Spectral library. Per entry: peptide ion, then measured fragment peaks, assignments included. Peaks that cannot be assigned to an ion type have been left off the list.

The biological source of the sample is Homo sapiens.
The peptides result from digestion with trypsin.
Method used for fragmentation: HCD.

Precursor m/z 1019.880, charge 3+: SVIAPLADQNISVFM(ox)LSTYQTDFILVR
120.081 22 <immonium F>
159.113 47 <a2>
175.119 22 <y1>
187.108 63 <b2>
201.124 14 <internal IS>
300.192 100 <b3>
371.229 25 <b4>
387.271 25 <y3>
577.817 15 <y9^2>
647.425 46 <y5>
762.450 24 <y6>
863.498 50 <y7>
991.557 56 <y8>
1154.622 70 <y9>
1255.665 42 <y10>
1342.704 59 <y11>
1455.789 24 <b14>
Certainty: fairly high

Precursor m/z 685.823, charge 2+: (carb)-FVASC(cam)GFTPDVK
120.081 76 <immonium F>
129.102 45 <y1-H2O>
130.086 8 <y1-NH3>
133.043 7 <immonium C(cam)>
143.118 10 <internal VA-CO>
147.113 19 <y1>
163.087 63 <a1>
171.113 8 <internal VA>
191.081 100 <b1>
213.087 16 <internal PD>
246.181 36 <y2>
290.150 65 <b2>
312.156 9 <internal PDV>
361.184 17 <b3>
440.251 7 <y4-H2O>
458.261 59 <y4>
559.311 14 <y5>
763.396 18 <y7>
923.422 9 <y8>
1010.460 13 <y9>
1081.500 10 <y10>
Certainty: high

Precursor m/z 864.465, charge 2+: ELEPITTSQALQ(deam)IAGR
183.149 82 <internal PI-CO>
211.145 14 <internal PI>
215.139 51 <a2>
225.124 15 <b2-H2O>
227.103 15 <internal EP>
232.140 46 <y2>
243.134 25 <b2>
303.179 58 <y3>
312.193 24 <internal PIT>
416.263 51 <y4>
545.308 27 <y5>
582.317 14 <b5>
665.355 16 <b6-H2O>
678.888 19 <y13^2>
679.388 22 <y13^2 iso1>
729.437 21 <y7>
944.509 28 <y9>
1045.570 58 <y10>
1146.620 100 <y11>
1356.768 50 <y13>
1357.762 59 <y13 iso1>
Certainty: high

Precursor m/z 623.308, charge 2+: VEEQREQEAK
102.055 15 <immonium E>
129.103 100 <y1-H2O>
130.087 51 <y1-NH3>
147.113 92 <y1>
201.123 49 <a2>
218.150 94 <y2>
229.118 52 <b2>
444.728 22 <y7^2>
500.737 10 <y8-NH3^2>
509.252 49 <y8^2>
514.735 14 <b8^2>
564.768 10 <y9-H2O^2>
573.774 47 <y9^2>
614.301 19 <precursor-H2O^2>
614.794 28 <precursor-NH3^2>
771.358 14 <b6>
899.423 19 <b7>
1000.469 28 <y8-NH3>
1017.492 35 <y8>
1028.462 83 <b8>
1099.501 43 <b9>
1146.535 15 <y9>
Certainty: high